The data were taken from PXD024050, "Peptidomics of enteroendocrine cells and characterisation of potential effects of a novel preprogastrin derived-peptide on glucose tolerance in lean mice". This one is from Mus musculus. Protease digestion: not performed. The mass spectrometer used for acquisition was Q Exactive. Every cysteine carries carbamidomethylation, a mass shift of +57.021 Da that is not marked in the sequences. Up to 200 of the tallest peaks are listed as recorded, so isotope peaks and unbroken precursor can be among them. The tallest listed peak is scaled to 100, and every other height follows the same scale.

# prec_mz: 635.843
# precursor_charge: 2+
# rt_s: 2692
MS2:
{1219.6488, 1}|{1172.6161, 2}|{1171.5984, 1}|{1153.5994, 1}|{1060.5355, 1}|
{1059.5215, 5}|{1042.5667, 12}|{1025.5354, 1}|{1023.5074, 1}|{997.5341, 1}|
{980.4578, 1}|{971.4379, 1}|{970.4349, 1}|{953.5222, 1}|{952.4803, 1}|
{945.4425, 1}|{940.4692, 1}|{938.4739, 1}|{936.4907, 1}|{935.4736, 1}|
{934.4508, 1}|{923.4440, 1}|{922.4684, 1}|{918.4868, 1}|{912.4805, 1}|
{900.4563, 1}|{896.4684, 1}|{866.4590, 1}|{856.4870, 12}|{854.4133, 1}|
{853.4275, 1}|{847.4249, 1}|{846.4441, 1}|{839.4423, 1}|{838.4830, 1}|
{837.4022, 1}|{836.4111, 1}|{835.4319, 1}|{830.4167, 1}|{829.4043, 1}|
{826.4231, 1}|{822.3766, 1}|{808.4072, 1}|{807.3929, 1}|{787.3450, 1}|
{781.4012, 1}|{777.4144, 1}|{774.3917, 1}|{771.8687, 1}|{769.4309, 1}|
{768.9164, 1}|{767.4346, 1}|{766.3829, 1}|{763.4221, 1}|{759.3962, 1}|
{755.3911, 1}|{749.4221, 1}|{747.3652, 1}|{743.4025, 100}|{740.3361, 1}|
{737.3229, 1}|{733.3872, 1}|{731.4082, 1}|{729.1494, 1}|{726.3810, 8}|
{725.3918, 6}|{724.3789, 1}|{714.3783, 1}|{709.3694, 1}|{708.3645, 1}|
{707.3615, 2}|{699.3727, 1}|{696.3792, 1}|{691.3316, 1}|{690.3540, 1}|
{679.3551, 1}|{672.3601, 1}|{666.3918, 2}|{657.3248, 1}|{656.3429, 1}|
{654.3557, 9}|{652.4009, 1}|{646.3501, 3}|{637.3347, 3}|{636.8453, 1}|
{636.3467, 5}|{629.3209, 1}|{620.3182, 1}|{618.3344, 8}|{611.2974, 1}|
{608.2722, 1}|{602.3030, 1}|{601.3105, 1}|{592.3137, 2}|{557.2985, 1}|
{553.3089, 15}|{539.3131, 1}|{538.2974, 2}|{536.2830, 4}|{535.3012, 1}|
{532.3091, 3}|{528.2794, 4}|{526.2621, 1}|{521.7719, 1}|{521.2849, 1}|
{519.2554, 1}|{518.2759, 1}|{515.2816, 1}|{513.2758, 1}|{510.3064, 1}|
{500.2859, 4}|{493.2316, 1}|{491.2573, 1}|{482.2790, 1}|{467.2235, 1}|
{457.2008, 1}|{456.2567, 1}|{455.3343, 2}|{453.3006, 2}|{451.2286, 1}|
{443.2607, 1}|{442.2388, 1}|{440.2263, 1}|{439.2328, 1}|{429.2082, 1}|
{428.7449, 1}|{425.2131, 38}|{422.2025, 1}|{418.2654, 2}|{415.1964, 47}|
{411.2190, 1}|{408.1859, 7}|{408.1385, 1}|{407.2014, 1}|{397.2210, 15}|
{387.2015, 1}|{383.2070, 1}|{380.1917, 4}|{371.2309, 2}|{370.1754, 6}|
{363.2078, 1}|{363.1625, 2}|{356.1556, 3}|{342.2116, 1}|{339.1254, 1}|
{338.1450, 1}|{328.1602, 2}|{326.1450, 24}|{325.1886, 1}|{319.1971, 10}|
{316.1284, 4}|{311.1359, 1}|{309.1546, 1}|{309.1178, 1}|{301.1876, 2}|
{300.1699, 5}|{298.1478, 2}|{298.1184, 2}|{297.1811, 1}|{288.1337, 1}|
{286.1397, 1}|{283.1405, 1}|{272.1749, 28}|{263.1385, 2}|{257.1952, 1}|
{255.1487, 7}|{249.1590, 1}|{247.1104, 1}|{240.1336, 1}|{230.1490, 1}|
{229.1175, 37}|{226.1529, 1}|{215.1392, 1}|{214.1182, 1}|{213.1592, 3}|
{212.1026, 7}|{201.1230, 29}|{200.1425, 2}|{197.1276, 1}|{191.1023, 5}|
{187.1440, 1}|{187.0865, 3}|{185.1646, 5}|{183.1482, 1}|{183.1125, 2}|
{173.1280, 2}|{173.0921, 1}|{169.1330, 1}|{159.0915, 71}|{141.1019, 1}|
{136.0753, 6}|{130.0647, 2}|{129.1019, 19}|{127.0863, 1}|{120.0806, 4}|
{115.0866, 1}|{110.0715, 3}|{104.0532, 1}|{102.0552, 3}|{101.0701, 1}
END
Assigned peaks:
  191.1023 y2+
  319.1971 y3+
  418.2654 y4+
  532.3091 y5+
  646.3501 y6+
  743.4025 y7+
  856.4870 y8+
  428.7449 y8++
  1042.5667 y9+
  1171.5984 y10+
  229.1175 b2+
  415.1964 b3+
  528.2794 b4+
  952.4803 b8+
  173.0921 y2-H2O+
  301.1876 y3-H2O+
  515.2816 y5-NH3+
  629.3209 y6-NH3+
  725.3918 y7-H2O+
  726.3810 y7-NH3+
  838.4830 y8-H2O+
  1025.5354 y9-NH3+
  513.2758 y9-NH3++
  1153.5994 y10-H2O+
  201.1230 a2+
  387.2015 a3+
  500.2859 a4+
  212.1026 PN internal
  214.1182 NV internal
  230.1490 KT internal
  272.1749 WI-CO internal
  288.1337 EW-CO internal
  298.1184 EW-H2O internal
  300.1699 WI internal
  316.1284 EW internal
  325.1886 IPN internal
  326.1450 PNN internal
  328.1602 NNV internal
  342.2116 NVK internal
  397.2210 WIP internal
  425.2131 PNNV internal
  443.2607 NVKT internal
  456.2567 NNVK internal
  526.2621 EWIP internal
  553.3089 PNNVK internal
  654.3557 PNNVKT internal
  102.0552 E immonium
  159.0915 W immonium
Suggested sequence: VEWIPNNVKTA, 99%
Calculated monoisotopic mass: 1269.6717 Da | Share of listed intensity explained: 72% | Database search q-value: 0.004